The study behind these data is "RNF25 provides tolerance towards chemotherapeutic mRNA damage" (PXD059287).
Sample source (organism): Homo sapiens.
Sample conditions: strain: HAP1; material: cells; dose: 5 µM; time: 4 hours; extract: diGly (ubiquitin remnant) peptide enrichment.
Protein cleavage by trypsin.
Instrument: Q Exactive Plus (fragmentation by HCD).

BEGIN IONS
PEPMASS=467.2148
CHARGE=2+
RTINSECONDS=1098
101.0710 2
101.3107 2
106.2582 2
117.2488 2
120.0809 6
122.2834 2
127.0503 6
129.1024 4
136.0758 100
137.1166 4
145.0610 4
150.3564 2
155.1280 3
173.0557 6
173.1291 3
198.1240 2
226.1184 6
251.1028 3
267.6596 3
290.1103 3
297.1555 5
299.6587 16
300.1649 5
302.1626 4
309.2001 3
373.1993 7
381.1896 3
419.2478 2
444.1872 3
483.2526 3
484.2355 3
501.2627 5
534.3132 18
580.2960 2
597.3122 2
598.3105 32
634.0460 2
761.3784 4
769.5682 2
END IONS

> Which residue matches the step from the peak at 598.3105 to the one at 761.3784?
The interval measures 163.0679 and matches tyrosine (Y), residue mass 163.0633.

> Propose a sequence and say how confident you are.
GDYPQAM(+15.99)K(+8.01) (confidence 99%)

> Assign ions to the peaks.
immonium Q at 101.07, immonium Y at 136.08, y1-18 at 137.12, a2 at 145.06, y1 at 155.13, b2 at 173.06, int PQ-28 at 198.12, int PQ at 226.12, y5-64^2 at 267.66, int PQA at 297.16, y5^2 at 299.66, y2 at 302.16, y3-64 at 309.20, y3 at 373.20, y6^2 at 381.19, y4-17 at 484.24, y4 at 501.26, y5-64 at 534.31, y5 at 598.31, y6 at 761.38

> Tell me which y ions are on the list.
y1, y2, y3, y4, y5 and y6.

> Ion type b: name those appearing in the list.
b2.

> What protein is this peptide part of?
Stress-induced-phosphoprotein 1 (STIP1, P31948), residues 374 to 381.

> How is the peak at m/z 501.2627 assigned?
That peak, m/z 501.2627, is y4: the last 4 residues (QAMK), charge 1+.